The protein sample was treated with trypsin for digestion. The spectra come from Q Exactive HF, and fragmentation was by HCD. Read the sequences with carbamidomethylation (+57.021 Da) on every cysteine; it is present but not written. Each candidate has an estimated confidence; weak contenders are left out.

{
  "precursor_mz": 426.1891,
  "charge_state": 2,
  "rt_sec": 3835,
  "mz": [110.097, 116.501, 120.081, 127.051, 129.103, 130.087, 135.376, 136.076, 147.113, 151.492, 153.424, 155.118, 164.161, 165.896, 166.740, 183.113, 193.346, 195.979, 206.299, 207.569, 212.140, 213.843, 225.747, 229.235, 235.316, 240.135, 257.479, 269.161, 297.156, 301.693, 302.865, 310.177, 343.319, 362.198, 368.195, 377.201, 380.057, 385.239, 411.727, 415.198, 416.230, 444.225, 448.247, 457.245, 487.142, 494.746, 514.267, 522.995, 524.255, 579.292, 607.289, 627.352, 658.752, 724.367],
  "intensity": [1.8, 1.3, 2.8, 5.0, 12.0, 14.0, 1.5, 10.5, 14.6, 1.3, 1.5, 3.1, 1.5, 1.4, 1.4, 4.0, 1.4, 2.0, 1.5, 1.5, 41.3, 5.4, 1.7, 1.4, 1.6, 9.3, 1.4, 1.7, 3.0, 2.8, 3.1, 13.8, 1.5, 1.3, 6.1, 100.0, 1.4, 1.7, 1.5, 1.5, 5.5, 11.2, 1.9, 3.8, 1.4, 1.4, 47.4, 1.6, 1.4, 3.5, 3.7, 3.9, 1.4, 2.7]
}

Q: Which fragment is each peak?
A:
| m/z | ion |
|---|---|
| 377.20 | prec-H3PO4^2 |
| 514.27 | y4 |
| 147.11 | y1 |
| 130.09 | y1-NH3 |
| 310.18 | y2 |
| 129.10 | y1-H2O |
| 444.23 | b5-H3PO4 |
| 136.08 | Y immonium |
| 240.14 | b3-H3PO4 |
| 127.05 | b2-H3PO4 |
| 627.35 | y5 |
| 457.25 | y3 |
| 607.29 | b6-H3PO4 |
| 297.16 | b4-H3PO4 |
| 120.08 | F immonium |

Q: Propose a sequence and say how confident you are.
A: GS(ph)LGFYK
Estimated confidence: secure, 99%

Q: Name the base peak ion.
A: mz=377.201; ion=prec-H3PO4^2; description=the whole peptide after loss of phosphoric acid

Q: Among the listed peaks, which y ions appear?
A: y1, y2, y3, y4 and y5.

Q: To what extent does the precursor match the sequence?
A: The calculated value is m/z 426.1886, and the resulting error is +1.2 ppm.

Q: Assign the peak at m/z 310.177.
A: The peak at m/z 310.177 is the ion y2, which here means the last 2 residues (YK), charge 1+.